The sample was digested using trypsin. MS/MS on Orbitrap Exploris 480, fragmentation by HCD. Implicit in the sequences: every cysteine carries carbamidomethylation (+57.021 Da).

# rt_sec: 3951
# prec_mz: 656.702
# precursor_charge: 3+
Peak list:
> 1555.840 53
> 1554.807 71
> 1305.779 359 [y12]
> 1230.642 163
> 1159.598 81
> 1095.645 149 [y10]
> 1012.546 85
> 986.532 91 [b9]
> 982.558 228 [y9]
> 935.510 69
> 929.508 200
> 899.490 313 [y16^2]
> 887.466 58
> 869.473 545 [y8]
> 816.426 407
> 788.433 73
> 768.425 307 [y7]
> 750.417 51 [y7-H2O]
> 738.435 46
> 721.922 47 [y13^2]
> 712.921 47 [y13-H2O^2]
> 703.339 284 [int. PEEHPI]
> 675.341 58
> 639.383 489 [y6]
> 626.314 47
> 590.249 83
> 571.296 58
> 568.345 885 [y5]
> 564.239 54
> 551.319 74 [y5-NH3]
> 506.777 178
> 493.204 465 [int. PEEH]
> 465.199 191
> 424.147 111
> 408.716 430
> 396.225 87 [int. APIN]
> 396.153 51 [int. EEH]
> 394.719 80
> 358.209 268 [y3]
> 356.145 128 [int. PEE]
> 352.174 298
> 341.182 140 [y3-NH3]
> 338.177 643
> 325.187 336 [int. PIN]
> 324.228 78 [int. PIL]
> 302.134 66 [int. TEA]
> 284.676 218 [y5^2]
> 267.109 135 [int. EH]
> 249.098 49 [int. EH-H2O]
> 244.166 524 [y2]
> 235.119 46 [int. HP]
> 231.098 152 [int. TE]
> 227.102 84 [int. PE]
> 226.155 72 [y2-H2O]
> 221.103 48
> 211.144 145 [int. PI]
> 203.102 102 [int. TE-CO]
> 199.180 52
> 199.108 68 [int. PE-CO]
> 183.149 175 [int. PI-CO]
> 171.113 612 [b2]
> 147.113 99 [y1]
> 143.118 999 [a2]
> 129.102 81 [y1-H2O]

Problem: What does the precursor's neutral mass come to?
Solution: Mass (neutral) 1967.084 Da, computed as (m/z − 1.00728) × 3.

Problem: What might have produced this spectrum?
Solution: {"VAPEEHPILLTEAPINPK": "99%"}